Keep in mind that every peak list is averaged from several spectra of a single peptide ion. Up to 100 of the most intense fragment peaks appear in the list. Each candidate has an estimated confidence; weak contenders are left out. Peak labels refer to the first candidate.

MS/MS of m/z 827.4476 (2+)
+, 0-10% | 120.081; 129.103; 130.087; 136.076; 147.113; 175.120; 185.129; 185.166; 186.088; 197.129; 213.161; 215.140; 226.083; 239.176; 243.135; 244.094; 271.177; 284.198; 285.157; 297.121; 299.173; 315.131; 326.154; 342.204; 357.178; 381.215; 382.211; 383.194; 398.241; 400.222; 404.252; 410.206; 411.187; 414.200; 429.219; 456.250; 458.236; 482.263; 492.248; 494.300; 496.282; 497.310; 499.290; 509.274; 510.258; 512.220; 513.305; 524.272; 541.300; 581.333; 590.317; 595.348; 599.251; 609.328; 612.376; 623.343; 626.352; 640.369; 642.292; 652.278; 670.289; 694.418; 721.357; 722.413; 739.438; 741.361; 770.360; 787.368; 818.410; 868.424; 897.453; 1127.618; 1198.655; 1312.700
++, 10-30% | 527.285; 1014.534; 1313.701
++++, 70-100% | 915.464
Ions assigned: 147.113 (y1), 404.252 (y4), 590.317 (y6), 721.357 (y7), 818.410 (y8), 915.464 (y9), 458.236 (y9^2), 1014.534 (y10), 1127.618 (y11), 1198.655 (y12), 1312.700 (y13), 213.161 (b2), 342.204 (b3), 456.250 (b4), 527.285 (b5), 640.369 (b6), 739.438 (b7), 129.103 (y1-H2O), 130.087 (y1-NH3), 897.453 (y9-H2O), 509.274 (b5-H2O), 510.258 (b5-NH3), 623.343 (b6-NH3), 722.413 (b7-NH3), 185.166 (a2), 499.290 (a5), 612.376 (a6), 185.129 (int(AL)), 186.088 (int(NA)), 197.129 (int(VP)), 215.140 (int(LE-CO)), 226.083 (int(EN-H2O)), 243.135 (int(LE)), 244.094 (int(EN)), 284.198 (int(ALV)), 297.121 (int(ENA-H2O)), 299.173 (int(NAL)), 315.131 (int(ENA)), 326.154 (int(PPM)), 357.178 (int(LEN)), 398.241 (int(NALV)), 512.220 (int(PPMGE)), 599.251 (int(PPMGES))
Possible identities:
1. VLENALVPPMGESAVK (99%)
Modifications: none | Monoisotopic mass: 1652.8807 Da | Cleavages seen: 11 of 15

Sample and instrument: The sample analysed here came from Escherichia coli. The data were collected using HCD fragmentation.